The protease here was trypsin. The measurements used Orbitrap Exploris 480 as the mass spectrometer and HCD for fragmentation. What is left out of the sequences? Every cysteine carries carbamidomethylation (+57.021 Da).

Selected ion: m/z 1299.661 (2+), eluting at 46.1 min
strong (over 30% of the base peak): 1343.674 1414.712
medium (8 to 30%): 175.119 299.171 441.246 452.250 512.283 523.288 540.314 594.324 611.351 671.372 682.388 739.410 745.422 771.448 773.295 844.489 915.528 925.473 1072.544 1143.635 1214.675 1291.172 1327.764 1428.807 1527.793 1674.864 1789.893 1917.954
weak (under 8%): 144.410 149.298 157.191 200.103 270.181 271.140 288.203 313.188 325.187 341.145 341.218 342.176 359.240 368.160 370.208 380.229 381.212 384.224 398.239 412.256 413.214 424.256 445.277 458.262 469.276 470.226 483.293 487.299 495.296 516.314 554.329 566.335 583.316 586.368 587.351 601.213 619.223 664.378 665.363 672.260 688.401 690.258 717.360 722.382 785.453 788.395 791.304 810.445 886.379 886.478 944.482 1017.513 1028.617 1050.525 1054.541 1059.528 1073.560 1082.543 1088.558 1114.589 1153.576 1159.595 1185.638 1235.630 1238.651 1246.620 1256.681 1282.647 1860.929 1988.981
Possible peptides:
1. [Gln->pyro-Glu]-QAVVAAAAGADFIAP[Oxidation]SAAMDGQVQAIR, 90%
Modifications: cyclisation to pyroglutamate on the N-terminus and oxidation on P15
Molecular formula: C112H180N32O37S
Explained intensity: 17%
Observed mass: 2597.307 Da
Residues whose order the peaks leave open: Q1-V4, A10-P15, G21-Q22
Assigned peaks: [(175.119, "y1"), (288.203, "y2"), (359.240, "y3"), (381.212, "b4"), (424.256, "a5"), (452.250, "b5"), (487.299, "y4"), (495.296, "a6"), (523.288, "b6"), (586.368, "y5"), (594.324, "b7"), (665.363, "b8"), (722.382, "b9"), (771.448, "y7"), (886.478, "y8"), (1017.513, "y9"), (1088.558, "y10"), (1159.595, "y11"), (1235.630, "y26-NH3++"), (1246.620, "y12")]